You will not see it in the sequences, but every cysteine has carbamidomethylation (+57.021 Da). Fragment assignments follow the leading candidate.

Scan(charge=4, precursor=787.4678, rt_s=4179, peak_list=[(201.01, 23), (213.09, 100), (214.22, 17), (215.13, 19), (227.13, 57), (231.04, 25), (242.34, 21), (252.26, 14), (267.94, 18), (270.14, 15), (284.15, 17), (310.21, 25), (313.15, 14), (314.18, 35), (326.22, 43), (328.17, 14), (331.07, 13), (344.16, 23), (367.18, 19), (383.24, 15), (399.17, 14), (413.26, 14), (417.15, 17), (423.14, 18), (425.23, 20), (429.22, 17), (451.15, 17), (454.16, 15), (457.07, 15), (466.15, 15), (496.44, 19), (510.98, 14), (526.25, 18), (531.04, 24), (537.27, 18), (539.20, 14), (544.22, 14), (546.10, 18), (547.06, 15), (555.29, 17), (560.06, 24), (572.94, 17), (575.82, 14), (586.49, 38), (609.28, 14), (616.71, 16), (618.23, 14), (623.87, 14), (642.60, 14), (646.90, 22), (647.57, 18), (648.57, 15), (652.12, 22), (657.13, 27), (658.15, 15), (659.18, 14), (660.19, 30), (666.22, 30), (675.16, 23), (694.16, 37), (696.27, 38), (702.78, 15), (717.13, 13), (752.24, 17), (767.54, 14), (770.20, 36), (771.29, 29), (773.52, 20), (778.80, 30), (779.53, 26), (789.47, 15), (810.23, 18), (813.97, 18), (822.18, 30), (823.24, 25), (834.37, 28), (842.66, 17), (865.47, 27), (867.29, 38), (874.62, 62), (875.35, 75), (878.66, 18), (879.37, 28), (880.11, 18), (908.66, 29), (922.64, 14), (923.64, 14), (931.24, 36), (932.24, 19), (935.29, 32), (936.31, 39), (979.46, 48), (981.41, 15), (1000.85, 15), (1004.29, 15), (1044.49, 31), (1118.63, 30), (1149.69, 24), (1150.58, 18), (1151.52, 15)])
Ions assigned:
y2 310.21
y3 423.14
y5 666.22
y6 779.53
y10 1149.69
y17 3+ 586.49
y18 2+ 922.64
y19 2+ 979.46
y26 3+ 874.62
b2 213.09
b3 326.22
b4 425.23
b5 526.25
b10 2+ 510.98
b14 2+ or y13 2+ 696.27
b18 2+ or y17 2+ 879.37
y10 iso1 1150.58
Best candidate: IVLVTPPGKDGLLSPGVLVAAAELGIKDIYK
Certainty: very high
Modified residues: none
Molecular formula: C147H248N34O41
Mass error: +1.7 ppm
Intensity explained: 24%
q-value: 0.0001
Source protein: Histidinol dehydrogenase (hisD, O34651)
Residues: 150-180
Observed mass: 3145.842 Da
Order not shown by the fragments: I1-V2, P6-D10, G11-L12, P15-A21, A22-G25, K27-D28, Y30-K31

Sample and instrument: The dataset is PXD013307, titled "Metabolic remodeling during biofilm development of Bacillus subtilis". Material from Bacillus subtilis subsp. subtilis NCIB 3610 = ATCC 6051 = DSM 10 was analysed. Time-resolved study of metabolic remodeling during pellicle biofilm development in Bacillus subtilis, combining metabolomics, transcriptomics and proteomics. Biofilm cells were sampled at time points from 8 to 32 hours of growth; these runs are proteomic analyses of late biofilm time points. Sample conditions: strain: NCIB 3610; material: pellicle biofilm cells; time: 28 h. Digested with trypsin. Fragmentation was done with HCD. MS2 resolution: low (0.5 m/z tolerance).